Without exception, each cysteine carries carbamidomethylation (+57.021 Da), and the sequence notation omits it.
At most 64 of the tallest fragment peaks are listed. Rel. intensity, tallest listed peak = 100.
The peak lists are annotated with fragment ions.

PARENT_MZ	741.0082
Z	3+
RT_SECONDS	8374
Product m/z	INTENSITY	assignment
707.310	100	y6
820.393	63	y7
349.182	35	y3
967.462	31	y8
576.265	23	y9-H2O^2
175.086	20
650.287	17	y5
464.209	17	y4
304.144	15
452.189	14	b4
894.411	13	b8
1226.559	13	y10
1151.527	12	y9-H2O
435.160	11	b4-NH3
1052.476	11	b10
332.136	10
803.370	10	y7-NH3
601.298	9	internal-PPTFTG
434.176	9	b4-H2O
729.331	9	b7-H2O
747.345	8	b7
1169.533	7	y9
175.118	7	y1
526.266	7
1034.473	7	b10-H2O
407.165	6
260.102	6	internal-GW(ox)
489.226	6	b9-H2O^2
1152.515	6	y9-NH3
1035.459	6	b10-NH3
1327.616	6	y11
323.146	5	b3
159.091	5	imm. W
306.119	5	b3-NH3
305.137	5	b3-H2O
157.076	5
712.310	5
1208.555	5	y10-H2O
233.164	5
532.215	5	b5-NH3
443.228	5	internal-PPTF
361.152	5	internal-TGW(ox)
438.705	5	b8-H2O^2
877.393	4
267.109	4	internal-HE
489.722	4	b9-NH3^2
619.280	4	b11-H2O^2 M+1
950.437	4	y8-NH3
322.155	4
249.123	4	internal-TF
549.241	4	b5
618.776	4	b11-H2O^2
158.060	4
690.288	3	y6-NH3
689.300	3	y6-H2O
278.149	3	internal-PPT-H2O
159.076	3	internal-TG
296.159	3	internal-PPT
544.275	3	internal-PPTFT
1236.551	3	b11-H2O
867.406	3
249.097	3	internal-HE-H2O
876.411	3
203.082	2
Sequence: QGHEPPTFTGW(ox)FLGWDSSR [90%]
Molecular formula: C102H137N27O30; Calculated monoisotopic mass: 2220.0025 Da; Precursor mass error: +0.1 ppm; Intensity explained: 86%; Cleavages seen: 14 of 18; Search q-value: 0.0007; Protein's organism: Mus musculus; Order not shown by the fragments: Q1-H3, P6-T7

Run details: The material is from Mus musculus. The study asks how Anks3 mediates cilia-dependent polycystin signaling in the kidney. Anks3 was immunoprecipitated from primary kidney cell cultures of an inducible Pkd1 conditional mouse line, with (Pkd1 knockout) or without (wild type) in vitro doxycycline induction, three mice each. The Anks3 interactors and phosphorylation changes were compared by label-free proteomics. Sample conditions: strain: Pkd1 flox/flox; Pax8rtTA; TetOCre; material: primary kidney cell culture; extract: anti-Anks3 immunoprecipitate, 75 kDa gel band. Digestion of the proteins employed trypsin. Acquisition was done on Q Exactive Plus.